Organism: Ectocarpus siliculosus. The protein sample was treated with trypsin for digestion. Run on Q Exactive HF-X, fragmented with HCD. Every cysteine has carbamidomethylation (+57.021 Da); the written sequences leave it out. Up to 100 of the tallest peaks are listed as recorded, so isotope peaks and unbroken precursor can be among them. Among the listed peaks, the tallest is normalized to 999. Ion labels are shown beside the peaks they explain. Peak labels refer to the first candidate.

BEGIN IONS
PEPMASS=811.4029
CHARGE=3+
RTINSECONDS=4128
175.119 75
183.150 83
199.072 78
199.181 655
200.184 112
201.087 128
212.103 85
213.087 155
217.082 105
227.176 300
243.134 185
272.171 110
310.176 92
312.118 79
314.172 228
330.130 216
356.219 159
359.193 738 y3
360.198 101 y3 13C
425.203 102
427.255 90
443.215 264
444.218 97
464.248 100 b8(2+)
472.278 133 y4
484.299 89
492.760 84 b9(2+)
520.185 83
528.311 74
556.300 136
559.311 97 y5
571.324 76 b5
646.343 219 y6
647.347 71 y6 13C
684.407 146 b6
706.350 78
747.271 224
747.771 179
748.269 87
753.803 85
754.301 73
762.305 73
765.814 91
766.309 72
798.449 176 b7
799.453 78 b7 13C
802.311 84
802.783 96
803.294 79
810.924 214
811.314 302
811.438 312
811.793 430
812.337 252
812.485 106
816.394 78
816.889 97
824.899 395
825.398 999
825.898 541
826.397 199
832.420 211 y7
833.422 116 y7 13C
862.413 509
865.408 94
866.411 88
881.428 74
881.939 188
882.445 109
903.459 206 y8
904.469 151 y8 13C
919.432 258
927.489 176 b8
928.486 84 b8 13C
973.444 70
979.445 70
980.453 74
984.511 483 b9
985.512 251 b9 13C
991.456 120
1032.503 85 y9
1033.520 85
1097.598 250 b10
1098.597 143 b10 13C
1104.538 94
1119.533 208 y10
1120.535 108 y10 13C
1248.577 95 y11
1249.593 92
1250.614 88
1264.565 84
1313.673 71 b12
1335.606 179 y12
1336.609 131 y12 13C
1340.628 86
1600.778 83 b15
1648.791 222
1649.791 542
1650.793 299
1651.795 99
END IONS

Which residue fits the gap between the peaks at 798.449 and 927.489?
Spacing 129.040 -> glutamate (E), residue mass 129.043.

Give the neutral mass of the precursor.
2431.187 Da = 3 × (m/z − 1.00728).

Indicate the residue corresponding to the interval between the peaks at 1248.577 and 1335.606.
The two peaks differ by 87.029; this matches serine (S), residue mass 87.032.

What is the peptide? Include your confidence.
RVEVSLNEGLSESEAWSSLPDK
Match confidence: confident, 99%
Looks chimeric with: IIEAELIPNSTSEEGKVFYYK, 3+, precursor 810.75. Ions: 227.176 b2; 310.176 y2; 356.219 b3; 427.255 b4; 556.300 b5; 1648.791 y14